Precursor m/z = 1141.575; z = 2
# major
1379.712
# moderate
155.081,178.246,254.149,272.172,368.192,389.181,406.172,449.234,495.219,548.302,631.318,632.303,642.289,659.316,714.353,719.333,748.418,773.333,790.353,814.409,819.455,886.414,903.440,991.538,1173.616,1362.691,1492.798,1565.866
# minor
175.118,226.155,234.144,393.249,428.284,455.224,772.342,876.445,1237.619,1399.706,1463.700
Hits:
1. PGVNSGFMIPQYTAASIVSQSK [0.99]
Mods: none | Elemental formula: C101H160N26O32S | Theoretical neutral mass: 2281.1413 Da | Bonds covered: 13 of 21 | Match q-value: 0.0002
Identified fragments:
155.08  b2
226.16  a3
234.14  y2
254.15  b3
368.19  b4
389.18  int PQY
406.17  int NSGF
449.23  y4
455.22  b5
495.22  b6-NH3
548.30  y5
631.32  a7
632.30  int PQYTAA
642.29  b7-NH3
659.32  b7
748.42  y7
772.34  b8-H2O
773.33  b8-NH3
790.35  b8
819.46  y8
886.41  b9-NH3
903.44  b9
991.54  y10
1362.69  y13-NH3
1379.71  y13
1463.70  b14
1492.80  y14

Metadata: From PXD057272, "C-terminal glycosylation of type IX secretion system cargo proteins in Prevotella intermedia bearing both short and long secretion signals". Organism of origin: Prevotella intermedia ATCC 25611 = DSM 20706. Conditions of this sample: strain: ATCC 25611; medium: brain-heart infusion and tryptic soy broth with hemin, vitamin K and cysteine; time: 24 h growth. Protein digestion was performed with trypsin. Data were collected on Orbitrap Fusion Lumos.